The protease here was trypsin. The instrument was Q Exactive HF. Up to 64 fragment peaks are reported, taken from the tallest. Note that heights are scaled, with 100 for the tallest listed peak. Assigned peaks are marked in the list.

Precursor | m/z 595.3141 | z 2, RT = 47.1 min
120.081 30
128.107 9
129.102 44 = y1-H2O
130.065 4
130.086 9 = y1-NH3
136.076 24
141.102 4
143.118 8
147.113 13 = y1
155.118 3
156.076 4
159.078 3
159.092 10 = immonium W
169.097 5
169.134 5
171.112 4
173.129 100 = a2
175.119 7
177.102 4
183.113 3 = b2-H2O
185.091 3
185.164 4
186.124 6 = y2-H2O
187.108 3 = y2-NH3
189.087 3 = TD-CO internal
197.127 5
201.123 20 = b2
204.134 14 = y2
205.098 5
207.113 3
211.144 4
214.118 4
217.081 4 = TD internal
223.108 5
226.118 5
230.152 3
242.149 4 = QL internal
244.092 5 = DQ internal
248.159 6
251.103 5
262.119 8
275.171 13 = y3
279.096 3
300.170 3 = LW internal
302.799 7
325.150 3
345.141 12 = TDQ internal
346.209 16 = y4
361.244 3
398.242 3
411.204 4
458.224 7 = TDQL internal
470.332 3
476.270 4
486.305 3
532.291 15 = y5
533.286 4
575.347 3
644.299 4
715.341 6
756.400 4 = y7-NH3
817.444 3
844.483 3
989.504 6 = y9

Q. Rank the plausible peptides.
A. TVTDQLWAAGK
Certainty: confident, 99%

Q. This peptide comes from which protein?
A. 6-hydroxy-D-nicotine oxidase (IFM46972_01285, A0A8H3N5D8, Aspergillus udagawae), residues 153 to 163 (shared; other genes: 5).

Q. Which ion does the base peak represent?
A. Ion a2 is the peak at m/z 173.129: the first 2 residues (TV), charge 1+, minus CO.

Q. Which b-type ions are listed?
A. b2.

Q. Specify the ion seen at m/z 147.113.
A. Peak m/z 147.113 -> y1: the last residue (K), charge 1+.